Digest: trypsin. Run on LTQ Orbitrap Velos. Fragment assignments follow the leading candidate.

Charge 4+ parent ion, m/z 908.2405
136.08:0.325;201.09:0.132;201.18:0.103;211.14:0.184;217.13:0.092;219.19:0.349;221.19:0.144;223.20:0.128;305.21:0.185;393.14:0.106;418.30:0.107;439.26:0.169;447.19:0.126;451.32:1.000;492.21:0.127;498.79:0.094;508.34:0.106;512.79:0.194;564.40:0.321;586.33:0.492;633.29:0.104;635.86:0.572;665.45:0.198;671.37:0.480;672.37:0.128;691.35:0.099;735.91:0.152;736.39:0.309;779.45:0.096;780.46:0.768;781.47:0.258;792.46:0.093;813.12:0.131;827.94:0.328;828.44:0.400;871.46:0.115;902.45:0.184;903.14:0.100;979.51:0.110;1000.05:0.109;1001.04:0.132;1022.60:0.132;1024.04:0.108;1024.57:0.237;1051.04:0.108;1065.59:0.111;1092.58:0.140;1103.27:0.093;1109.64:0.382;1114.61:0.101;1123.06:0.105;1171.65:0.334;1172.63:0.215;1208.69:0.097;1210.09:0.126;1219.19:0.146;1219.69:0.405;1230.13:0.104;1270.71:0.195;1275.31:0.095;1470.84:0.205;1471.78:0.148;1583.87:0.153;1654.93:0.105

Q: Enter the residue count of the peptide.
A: The peptide has 27 residues.

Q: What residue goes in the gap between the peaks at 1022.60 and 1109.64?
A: Observed 87.04, residue mass 87.03, matched to serine (S).

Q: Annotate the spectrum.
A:
mz,ion
136.08,immonium Y
305.21,tag ion
447.19,PGEY internal
451.32,y1+
564.40,y2+
633.29,PGEYVS internal
665.45,y3+
691.35,PFFVAE internal
780.46,b4+
827.94,y12++
828.44,y12++ isotope
871.46,y13++
1022.60,y6+
1024.04,y16++
1024.57,b6+
1109.64,y7+
1171.65,b7+
1208.69,y8+
1230.13,y20++
1270.71,b8+
1583.87,b11+

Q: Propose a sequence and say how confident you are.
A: [iTRAQ8plex]-FLSQPFFVAEIFTGSPGEYVSLEDTIK[iTRAQ8plex]
Conf.: very strong, 99%

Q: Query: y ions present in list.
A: y1, y2, y3, y6, y7, y8, y12, y13, y16 and y20.

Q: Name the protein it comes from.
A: ATP synthase subunit beta, chloroplastic (atpB, A0T0D2), residues 414 to 440.

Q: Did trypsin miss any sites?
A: No.

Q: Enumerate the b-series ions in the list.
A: b4, b6, b7, b8 and b11.